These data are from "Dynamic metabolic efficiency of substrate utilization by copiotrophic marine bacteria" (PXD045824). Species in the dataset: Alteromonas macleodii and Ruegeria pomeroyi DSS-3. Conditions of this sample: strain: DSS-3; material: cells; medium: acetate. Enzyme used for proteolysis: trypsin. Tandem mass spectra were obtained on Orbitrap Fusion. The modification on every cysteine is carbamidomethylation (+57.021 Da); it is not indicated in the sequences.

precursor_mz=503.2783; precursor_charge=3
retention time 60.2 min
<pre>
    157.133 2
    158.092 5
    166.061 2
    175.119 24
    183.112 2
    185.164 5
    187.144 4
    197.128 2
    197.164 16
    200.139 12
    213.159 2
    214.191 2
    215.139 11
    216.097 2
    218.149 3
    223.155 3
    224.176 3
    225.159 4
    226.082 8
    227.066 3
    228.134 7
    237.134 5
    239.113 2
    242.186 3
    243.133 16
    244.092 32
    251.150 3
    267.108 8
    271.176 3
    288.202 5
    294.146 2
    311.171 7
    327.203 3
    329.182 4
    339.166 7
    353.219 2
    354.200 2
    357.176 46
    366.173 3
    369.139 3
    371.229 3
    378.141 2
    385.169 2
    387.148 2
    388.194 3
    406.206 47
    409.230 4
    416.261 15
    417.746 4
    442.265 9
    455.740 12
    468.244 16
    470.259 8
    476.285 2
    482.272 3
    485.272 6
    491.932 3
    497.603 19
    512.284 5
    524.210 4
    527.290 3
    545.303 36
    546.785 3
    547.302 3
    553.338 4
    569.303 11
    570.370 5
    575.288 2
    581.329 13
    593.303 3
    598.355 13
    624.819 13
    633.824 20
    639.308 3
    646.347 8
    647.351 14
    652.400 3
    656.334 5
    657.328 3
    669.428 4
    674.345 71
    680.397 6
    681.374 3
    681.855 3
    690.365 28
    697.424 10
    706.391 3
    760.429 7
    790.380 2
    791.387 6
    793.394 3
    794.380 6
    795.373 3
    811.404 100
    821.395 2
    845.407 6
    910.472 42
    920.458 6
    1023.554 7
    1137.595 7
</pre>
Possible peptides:
- KLENIVHEEQIR (prob. 0.99)
Mods: none
Precursor error: -1.6 ppm
Explained intensity: 82%
Backbone bonds with an ion: 11 of 11
Taxon: Ruegeria pomeroyi
Precursor neutral mass: 1506.813 Da
Labelled peaks: 158.092 = y1-NH3, 175.119 = y1, 185.164 = int. IV-CO, 200.139 = int. NI-CO, 213.159 = int. IV, 214.191 = a2, 215.139 = int. LE-CO, 216.097 = int. EN-CO, 224.176 = b2-H2O, 225.159 = b2-NH3, 226.082 = int. EN-H2O, 228.134 = int. NI, 237.134 = int. VH, 239.113 = int. HE-CO, 242.186 = b2, 243.133 = int. LE, 244.092 = int. EN, 267.108 = int. HE, 271.176 = y2-NH3, 288.202 = y2, 327.203 = int. NIV, 339.166 = int. LEN-H2O, 353.219 = b3-H2O, 354.200 = b3-NH3, 357.176 = int. LEN, 369.139 = int. EEQ-H2O, 371.229 = b3, 387.148 = int. EEQ, 406.206 = y6²⁺, 409.230 = b7-NH3²⁺, 416.261 = y3, 417.746 = b7²⁺, 455.740 = y7²⁺, 468.244 = b4-NH3, 470.259 = int. LENI, 485.272 = b4, 497.603 = precursor-NH3³⁺, 512.284 = y8²⁺, 524.210 = int. HEEQ, 527.290 = y4-H2O, 545.303 = y4, 546.785 = b9²⁺, 569.303 = y9²⁺, 581.329 = b5-NH3, 598.355 = b5, 624.819 = y10-H2O²⁺, 633.824 = y10²⁺, 656.334 = y5-H2O, 669.428 = a6, 674.345 = y5, 680.397 = b6-NH3, 681.855 = y11-NH3²⁺, 690.365 = y11²⁺, 697.424 = b6, 793.394 = y6-H2O, 794.380 = y6-NH3, 811.404 = y6, 910.472 = y7, 1023.554 = y8, 1137.595 = y9